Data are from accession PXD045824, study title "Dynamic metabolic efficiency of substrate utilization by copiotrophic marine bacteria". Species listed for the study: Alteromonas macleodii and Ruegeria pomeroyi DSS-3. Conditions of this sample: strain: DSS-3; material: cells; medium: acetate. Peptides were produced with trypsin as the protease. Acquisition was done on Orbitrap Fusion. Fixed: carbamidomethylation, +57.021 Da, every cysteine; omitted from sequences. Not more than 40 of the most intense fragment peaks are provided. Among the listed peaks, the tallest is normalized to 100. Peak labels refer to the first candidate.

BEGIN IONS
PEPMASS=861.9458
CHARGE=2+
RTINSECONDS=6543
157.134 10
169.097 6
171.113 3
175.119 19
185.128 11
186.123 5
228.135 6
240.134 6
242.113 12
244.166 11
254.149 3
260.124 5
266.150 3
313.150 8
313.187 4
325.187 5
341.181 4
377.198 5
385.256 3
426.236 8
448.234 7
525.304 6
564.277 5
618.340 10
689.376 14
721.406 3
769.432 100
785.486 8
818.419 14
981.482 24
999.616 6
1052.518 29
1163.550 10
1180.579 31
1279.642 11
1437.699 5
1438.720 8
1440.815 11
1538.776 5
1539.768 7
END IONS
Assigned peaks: 157.13: a2, 171.11: GL internal, 175.12: y1, 185.13: b2, 228.14: VQ internal, 242.11: TGT-H2O internal, 260.12: TGT internal, 313.19: AGLA internal, 325.19: b4-H2O, 377.20: y3, 426.24: b5-H2O, 448.23: y4, 525.30: b6-H2O, 618.34: y6, 689.38: y7, 818.42: y8, 981.48: y9, 1052.52: y10, 1163.55: y11-NH3, 1180.58: y11, 1279.64: y12, 1538.78: y15, 1539.77: y15 iso1
Leading candidate: ALTGTVQAYEAGLAAMR (confident)
Error: -0.0 ppm
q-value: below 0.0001
Source protein: Peptidase M23 domain-containing protein (SPO3811, Q5LLW0)
Residues: 54-70
Organism: Ruegeria pomeroyi